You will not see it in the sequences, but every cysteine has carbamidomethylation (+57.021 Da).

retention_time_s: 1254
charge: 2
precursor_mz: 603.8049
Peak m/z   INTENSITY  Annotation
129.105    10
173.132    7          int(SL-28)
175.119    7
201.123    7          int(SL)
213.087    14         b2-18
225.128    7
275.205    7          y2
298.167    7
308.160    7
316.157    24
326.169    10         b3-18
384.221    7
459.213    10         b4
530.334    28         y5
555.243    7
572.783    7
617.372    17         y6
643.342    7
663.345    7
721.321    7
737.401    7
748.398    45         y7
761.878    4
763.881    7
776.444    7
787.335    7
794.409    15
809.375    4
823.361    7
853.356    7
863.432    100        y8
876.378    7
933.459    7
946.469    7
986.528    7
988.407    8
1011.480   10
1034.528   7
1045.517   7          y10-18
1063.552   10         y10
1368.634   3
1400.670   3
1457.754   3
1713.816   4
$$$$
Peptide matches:
1. [Acetyl]-TSLDMSPASKK - 99%
PTMs: acetylation on the N-terminus
Calculated mass: 1205.5962 Da
Precursor mass error: -0.8 ppm
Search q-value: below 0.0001
Observed mass: 1205.595 Da
Stretches of unproven order: S2-L3, P7-S9

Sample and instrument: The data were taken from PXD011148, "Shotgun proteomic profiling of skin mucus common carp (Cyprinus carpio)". The biological source of the sample is Cyprinus carpio. Proteins were proteolysed with trypsin. Run on TripleTOF 5600.